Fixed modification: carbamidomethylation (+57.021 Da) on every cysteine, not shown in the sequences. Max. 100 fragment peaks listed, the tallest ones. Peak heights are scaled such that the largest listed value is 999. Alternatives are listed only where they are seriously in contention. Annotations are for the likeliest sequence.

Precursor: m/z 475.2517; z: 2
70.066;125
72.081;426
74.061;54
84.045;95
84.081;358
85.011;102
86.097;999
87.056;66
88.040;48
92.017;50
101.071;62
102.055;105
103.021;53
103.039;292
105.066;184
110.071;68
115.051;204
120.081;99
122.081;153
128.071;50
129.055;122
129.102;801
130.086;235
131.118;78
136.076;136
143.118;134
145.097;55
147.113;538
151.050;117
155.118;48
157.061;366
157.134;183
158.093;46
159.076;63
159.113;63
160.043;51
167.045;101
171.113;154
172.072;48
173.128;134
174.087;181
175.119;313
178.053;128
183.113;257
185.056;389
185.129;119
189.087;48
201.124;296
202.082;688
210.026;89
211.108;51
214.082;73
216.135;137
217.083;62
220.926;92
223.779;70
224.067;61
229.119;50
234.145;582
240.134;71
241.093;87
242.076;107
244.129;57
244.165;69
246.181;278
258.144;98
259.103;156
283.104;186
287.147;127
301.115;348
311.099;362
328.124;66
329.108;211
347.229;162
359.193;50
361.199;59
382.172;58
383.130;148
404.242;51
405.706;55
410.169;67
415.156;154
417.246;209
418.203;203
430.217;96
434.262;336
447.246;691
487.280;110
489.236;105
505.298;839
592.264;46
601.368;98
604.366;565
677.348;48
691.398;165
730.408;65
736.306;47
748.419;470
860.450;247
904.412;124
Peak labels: 72.081: imm(V) | 84.081: imm(K-NH3) | 86.097: imm(L/I) | 87.056: imm(N) | 129.102: y1-H2O | 130.086: y1-NH3 | 143.118: int(VA-CO) | 147.113: y1 | 159.076: int(AS) | 171.113: int(VA) | 172.072: int(NG) | 173.128: int(SL-CO) | 174.087: a2 | 183.113: int(SL-H2O) | 185.056: b2-NH3 | 201.124: int(SL) | 202.082: b2 | 216.135: y2-H2O | 234.145: y2 | 240.134: int(SVA-H2O) | 241.093: b3-H2O | 242.076: b3-NH3 | 244.129: int(GSV) | 258.144: int(SVA) | 259.103: b3 | 328.124: b4-H2O | 329.108: b4-NH3 | 347.229: y3 | 359.193: int(ASLS) | 434.262: y4 | 505.298: y5 | 604.366: y6 | 691.398: y7 | 730.408: y8-H2O | 748.419: y8
Likeliest peptide: SNGSVASLSK
P(correct): 0.99
Molecular formula: C38H68N12O16
Theoretical neutral mass: 948.4876 Da
Precursor mass error: +1.3 ppm
Matched intensity: 55%
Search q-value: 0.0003
Organism: Saccharomyces cerevisiae
Measured neutral mass: 948.489 Da
Stretches of unproven order: S1-N2

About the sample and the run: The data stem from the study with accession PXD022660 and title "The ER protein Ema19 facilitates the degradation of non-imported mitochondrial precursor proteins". Organisms in this study: Chlamydomonas reinhardtii and Saccharomyces cerevisiae. Enzymatic digestion was performed using trypsin. Acquisition was done on Q Exactive HF. The software merged each recognised isotope cluster into one peak at charge 1.